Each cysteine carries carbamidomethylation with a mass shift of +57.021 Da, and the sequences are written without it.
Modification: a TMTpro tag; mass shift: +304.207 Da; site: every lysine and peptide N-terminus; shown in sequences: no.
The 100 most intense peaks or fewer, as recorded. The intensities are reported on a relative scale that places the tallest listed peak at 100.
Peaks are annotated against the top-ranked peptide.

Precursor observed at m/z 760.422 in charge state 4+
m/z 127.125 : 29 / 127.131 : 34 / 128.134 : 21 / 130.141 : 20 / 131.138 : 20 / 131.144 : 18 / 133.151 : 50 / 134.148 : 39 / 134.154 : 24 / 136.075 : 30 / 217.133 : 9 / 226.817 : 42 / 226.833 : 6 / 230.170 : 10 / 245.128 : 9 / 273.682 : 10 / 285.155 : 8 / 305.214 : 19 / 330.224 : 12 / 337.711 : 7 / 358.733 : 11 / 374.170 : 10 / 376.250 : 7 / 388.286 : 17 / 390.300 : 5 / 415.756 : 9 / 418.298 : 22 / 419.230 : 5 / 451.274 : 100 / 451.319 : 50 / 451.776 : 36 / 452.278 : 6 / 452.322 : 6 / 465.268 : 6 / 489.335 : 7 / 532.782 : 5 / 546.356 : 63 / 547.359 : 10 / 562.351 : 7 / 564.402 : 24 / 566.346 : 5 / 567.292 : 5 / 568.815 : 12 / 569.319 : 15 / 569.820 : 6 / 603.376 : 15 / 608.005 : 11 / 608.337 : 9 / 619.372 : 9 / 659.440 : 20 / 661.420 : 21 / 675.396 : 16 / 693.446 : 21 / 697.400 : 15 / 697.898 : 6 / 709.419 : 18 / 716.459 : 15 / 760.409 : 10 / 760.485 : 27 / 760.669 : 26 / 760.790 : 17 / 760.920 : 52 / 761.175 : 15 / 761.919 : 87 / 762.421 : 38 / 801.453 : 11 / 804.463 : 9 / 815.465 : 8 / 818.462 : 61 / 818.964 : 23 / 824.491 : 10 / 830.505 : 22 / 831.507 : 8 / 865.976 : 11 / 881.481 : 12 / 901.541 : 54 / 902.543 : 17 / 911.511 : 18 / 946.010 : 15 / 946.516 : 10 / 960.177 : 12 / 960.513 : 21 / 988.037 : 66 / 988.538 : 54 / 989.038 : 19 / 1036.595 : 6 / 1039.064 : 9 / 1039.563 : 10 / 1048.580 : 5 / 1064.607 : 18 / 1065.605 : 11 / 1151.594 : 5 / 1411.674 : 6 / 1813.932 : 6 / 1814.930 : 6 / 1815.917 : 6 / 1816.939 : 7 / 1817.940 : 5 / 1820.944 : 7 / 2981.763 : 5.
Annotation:
m/z 451.319: y1 +K
m/z 564.402: y2 +I
m/z 693.446: y3 +E
m/z 824.491: y4 +M
m/z 911.511: y5 +S
m/z 801.453: y8++ +EEK
m/z 865.976: y9++ +E
m/z 988.037: y11++ +PF
m/z 418.298: b1 +I
m/z 546.356: b2 +Q
m/z 659.440: b3 +I
m/z 716.459: b4 +G
m/z 830.505: b5 +N
m/z 901.541: b6 +A
m/z 1064.607: b7 +Y
m/z 390.300: a1
m/z 217.133: PF-CO internal
m/z 245.128: PF internal
m/z 285.155: IGN internal
m/z 374.170: PFE internal
m/z 562.351: EK internal
m/z 136.075: Imm-Y
m/z 305.214: tag ion
m/z 127.125: tag reporter
m/z 127.131: tag reporter
m/z 128.134: tag reporter
m/z 130.141: tag reporter
m/z 131.138: tag reporter
m/z 131.144: tag reporter
m/z 133.151: tag reporter
m/z 134.148: tag reporter
m/z 134.154: tag reporter
m/z 452.322: y1 M+1
m/z 547.359: b2 M+1
m/z 831.507: b5 M+1
m/z 902.543: b6 M+1
m/z 988.538: y11++ M+1
m/z 989.038: y11++ M+2
m/z 1065.605: b7 M+1
Proposed peptides:
* IQIGNAYPFEEEKSMEIK | confident, 99%
Calculated monoisotopic mass: 3037.6616 Da | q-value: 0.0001

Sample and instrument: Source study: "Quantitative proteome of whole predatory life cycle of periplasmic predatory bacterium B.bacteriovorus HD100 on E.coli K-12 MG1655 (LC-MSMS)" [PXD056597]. This sample is of Bdellovibrio bacteriovorus HD100 origin. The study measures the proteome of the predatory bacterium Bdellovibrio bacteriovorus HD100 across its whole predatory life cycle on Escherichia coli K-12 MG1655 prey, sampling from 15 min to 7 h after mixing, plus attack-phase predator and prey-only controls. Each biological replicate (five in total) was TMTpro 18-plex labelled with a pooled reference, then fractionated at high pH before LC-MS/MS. Sample conditions: strain: HD100 and K-12 MG1655; material: cell pellet; genotype: wild type; medium: Ca/HEPES buffer. The digestion used trypsin. The instrument was Orbitrap Fusion Lumos.